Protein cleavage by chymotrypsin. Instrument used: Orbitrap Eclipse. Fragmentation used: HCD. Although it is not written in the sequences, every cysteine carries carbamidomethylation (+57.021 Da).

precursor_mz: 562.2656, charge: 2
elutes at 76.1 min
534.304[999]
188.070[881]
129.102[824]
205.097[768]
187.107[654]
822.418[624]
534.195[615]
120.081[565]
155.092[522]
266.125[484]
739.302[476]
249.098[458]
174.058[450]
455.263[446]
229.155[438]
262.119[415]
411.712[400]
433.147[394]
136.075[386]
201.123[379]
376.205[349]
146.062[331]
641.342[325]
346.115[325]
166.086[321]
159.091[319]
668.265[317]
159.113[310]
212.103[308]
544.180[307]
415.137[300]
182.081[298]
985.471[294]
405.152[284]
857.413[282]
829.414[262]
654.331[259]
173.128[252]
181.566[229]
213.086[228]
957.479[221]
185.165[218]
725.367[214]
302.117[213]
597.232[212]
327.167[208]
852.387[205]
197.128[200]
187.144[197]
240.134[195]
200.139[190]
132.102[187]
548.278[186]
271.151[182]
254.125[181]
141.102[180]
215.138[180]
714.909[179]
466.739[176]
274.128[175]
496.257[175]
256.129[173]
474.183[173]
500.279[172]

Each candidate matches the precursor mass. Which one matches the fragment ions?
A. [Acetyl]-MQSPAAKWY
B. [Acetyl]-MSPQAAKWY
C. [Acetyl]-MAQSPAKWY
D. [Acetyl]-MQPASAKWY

Candidate D: [Acetyl]-MQPASAKWY.

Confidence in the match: 99%
Peak assignments:
- 136.075: immonium Y
- 146.062: a1
- 159.091: immonium W
- 174.058: b1
- 182.081: y1
- 302.117: b2
- 411.712: y7^2
- 466.739: y8-H2O^2
- 496.257: y3
- 654.331: y5
- 725.367: y6
- 822.418: y7